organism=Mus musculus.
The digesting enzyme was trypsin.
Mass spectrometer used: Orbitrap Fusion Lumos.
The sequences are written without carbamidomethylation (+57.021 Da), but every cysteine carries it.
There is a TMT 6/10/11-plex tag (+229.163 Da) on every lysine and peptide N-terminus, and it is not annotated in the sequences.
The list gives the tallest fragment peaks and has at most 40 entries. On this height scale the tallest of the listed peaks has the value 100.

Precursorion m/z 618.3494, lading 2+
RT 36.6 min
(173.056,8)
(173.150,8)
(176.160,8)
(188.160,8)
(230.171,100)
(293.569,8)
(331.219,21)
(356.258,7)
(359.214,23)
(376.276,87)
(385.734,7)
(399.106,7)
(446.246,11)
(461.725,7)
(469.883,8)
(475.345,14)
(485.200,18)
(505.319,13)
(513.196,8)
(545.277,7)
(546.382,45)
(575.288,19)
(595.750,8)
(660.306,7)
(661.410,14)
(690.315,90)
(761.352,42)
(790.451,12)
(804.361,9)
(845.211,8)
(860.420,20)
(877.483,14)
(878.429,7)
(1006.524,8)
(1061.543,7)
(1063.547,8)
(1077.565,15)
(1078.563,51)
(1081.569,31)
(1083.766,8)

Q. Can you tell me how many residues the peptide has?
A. 7 amino acid residues.

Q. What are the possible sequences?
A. ESEDAVK, confident

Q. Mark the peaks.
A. cleaved tag at 230.171, b4 at 690.315, y1 at 376.276, y3 at 546.382, b5 at 761.352, b1 at 359.214, a1 at 331.219, b6 at 860.420, b3 at 575.288, y4 at 661.410, y6 at 877.483, y2 at 475.345, y5 at 790.451, b2 at 446.246

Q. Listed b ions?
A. b1, b2, b3, b4, b5 and b6.

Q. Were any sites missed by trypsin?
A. Count: 0.

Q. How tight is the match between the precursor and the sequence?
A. theoretical_mz=618.3478; error=+2.6 ppm.